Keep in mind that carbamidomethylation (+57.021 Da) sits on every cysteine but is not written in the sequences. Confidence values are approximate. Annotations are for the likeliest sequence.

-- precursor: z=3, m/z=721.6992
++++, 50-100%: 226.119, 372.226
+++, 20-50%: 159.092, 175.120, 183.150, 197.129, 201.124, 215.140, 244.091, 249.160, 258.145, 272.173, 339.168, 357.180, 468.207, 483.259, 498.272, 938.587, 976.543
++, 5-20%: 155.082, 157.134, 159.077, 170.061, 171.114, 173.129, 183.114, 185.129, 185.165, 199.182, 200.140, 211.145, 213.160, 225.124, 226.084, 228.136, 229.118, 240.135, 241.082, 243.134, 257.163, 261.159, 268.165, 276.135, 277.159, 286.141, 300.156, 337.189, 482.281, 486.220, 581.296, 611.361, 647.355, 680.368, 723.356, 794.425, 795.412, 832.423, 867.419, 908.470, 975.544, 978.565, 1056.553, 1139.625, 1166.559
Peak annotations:
215.140  a(2)
225.124  b(2)-H2O
243.134  b(2)
257.163  y(2)-H2O
258.145  y(2)-NH3
286.141  int VDA
300.156  int DAI
339.168  b(3)-H2O
357.180  b(3)
372.226  y(3)
468.207  b(4)-H2O
483.259  y(4)-NH3
486.220  b(4)
581.296  b(5)-H2O
647.355  y(5)
680.368  b(6)-H2O
794.425  y(6)
867.419  b(8)-NH3
908.470  y(7)
1166.559  y(9)
Potential peptides:
  ELNELVDAIEENFFQPQK: 90%
Intensity explained: 35% | Bonds covered: 8 of 17 | Protein: Phosphoglucomutase 2 (PGM2, H0VP49) | Residues: 589-606

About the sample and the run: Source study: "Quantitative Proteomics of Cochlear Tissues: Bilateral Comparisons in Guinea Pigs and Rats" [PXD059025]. Species listed for the study: Rattus norvegicus and Cavia porcellus. Sample conditions: run type: fraction series; material: cochlea (whole tissue); health: healthy; extract: SDS-PAGE in-gel trypsin digest; fraction: gel slice 4. For digestion, trypsin was used. The measurements used Q Exactive as the mass spectrometer and HCD for fragmentation.